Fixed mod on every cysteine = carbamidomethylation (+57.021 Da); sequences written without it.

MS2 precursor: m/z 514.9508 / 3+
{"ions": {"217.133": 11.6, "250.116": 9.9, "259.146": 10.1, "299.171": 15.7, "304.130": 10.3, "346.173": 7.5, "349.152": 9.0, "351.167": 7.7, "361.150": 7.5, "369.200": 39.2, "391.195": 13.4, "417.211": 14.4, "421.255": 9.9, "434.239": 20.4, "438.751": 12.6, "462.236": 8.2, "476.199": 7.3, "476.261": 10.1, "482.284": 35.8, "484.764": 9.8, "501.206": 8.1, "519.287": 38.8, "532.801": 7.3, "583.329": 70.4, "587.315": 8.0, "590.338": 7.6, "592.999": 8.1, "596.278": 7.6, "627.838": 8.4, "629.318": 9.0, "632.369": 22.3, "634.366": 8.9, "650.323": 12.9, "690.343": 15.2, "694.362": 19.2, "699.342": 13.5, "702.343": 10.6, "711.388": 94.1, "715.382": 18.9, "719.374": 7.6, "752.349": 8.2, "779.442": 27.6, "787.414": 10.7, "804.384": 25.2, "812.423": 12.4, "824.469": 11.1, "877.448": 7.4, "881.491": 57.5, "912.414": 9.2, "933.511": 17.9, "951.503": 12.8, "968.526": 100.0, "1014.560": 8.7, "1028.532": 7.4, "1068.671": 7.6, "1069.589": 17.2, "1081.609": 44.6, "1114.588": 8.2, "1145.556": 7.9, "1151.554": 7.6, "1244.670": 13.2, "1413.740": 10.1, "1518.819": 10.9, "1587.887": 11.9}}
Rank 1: IANYISGIQTIGHR (confidence 0.99)
Calculated monoisotopic mass: 1541.8314 Da; Error: -0.6 ppm; Intensity explained: 56%; Bond coverage: 10 of 13; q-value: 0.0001; From protein: Splicing factor 3B subunit 3 (Sf3b3, Q921M3); Residues: 986-999; Species: Mus musculus; Observed mass: 1541.831 Da; Peptide ends: one end was not made by the enzyme
Labelled peaks: 968.526 [y9], 711.388 [y6], 583.329 [y5], 881.491 [y8], 1081.609 [y10], 369.200 [y3], 482.284 [y4], 434.239 [a4], 694.362 [y6-NH3], 715.382 [y13++], 299.171 [b3], 391.195 [int. NYI], 1244.670 [y11], 951.503 [y9-NH3], 824.469 [y7], 702.343 [b7-NH3], 476.261 [y9-NH3++], 484.764 [y9++], 349.152 [int. ANY], 462.236 [b4], 719.374 [b7], 532.801 [y10-NH3++]

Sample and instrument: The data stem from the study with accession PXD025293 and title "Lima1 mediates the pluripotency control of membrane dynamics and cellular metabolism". The sample is from Mus musculus. Experimental condition: treatment: proximity-dependent biotinylation of Lima1 interactors; extract: anti-biotin antibody enrichment of biotinylated peptides. Protease: trypsin. Measured on timsTOF Pro. Fragment m/z values are singly charged equivalents where a charge could be assigned, and as recorded otherwise.